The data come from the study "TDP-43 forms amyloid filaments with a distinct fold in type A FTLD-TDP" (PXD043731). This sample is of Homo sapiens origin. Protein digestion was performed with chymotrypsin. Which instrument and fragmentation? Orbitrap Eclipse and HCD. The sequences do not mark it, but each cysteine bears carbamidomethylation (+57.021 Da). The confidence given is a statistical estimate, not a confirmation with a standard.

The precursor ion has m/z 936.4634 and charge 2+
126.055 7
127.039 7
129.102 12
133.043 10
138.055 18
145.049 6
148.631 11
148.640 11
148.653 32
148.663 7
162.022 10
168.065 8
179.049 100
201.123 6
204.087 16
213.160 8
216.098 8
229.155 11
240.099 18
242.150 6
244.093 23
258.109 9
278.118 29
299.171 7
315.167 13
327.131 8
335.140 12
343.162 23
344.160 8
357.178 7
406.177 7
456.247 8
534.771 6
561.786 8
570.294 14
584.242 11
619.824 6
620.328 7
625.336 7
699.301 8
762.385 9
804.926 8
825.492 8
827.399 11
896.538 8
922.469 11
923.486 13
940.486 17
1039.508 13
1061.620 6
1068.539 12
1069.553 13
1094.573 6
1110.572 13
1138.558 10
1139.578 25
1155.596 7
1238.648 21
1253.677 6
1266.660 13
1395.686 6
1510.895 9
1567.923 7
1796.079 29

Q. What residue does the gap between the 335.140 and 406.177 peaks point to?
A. The difference is 71.037, which corresponds to alanine (A), residue mass 71.037.

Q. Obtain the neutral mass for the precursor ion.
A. Using (m/z − 1.00728) × 2, the mass is 1870.912 Da.

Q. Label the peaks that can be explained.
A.
- 179.049: y1
- 278.118: y2
- 335.140: y3
- 406.177: y4
- 201.123: b2
- 699.301: b7
- 827.399: b8
- 940.486: b9
- 1068.539: b10
- 534.771: b10^2
- 1139.578: b11
- 570.294: b11^2
- 1238.648: b12
- 619.824: b12^2
- 922.469: b9-H2O
- 561.786: b11-NH3^2
- 244.093: int. DAG
- 299.171: int. QAV
- 327.131: int. PND
- 343.162: int. DAGV
- 357.178: int. IDAG
- 133.043: imm(C(cam))
- 620.328: b12^2 M+1

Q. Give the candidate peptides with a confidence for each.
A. LSDGPNDKIQAVIDAGVC, confident

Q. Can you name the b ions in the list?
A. b2, b7, b8, b9, b10, b11 and b12.